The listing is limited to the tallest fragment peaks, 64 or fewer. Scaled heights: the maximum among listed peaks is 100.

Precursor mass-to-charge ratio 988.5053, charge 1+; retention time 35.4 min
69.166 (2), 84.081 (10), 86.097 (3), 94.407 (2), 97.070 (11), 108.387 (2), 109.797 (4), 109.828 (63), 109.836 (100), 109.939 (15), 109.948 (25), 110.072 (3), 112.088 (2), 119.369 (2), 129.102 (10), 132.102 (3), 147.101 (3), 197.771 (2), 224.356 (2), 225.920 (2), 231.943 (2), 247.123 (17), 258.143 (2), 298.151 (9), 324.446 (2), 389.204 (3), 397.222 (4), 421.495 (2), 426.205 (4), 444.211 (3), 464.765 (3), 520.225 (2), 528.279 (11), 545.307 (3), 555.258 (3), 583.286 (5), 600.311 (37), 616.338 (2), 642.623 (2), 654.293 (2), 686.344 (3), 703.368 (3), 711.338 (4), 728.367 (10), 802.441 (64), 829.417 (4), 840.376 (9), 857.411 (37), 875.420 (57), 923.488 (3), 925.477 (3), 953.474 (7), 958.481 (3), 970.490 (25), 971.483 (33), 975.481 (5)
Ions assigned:
| m/z | ion |
|---|---|
| 132.102 | y1 +L |
| 389.204 | y3 +QE |
| 545.307 | y4 +R |
| 616.338 | y5 +A |
| 703.368 | y6 +S |
| 802.441 | y7 +V |
| 444.211 | b5 |
| 600.311 | b6 +R |
| 728.367 | b7 +Q |
| 857.411 | b8 +E |
| 528.279 | y4-NH3 |
| 686.344 | y6-NH3 |
| 426.205 | b5-H2O |
| 583.286 | b6-NH3 |
| 711.338 | b7-NH3 |
| 840.376 | b8-NH3 |
| 258.143 | a3 |
| 829.417 | a8 |
| 970.490 | parent-H2O |
| 971.483 | parent-NH3 |
| 86.097 | Imm-L/I |
| 112.088 | Imm-R-NH3 |
Top candidate: GEVSARQEL (prob. 99%)
Monoisotopic mass: 987.4985 Da
Precursor error: -0.5 ppm
Intensity explained: 41%
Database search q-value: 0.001
Protein match: Elongation factor 2 (EEF2, P13639)
Order taken from the database: G1-E2

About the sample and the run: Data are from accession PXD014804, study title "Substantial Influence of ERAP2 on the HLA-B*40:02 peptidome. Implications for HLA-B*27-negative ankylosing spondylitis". The origin of the sample is Homo sapiens. Conditions of this sample: strain: HMy2.C1R transfected with HLA-B*40:02; material: B lymphoblastoid cells; extract: HLA class I-bound peptides (W6/32 immunoaffinity, acid elution). Sample preparation did not include digestion with a protease. Measured on Q Exactive (HCD).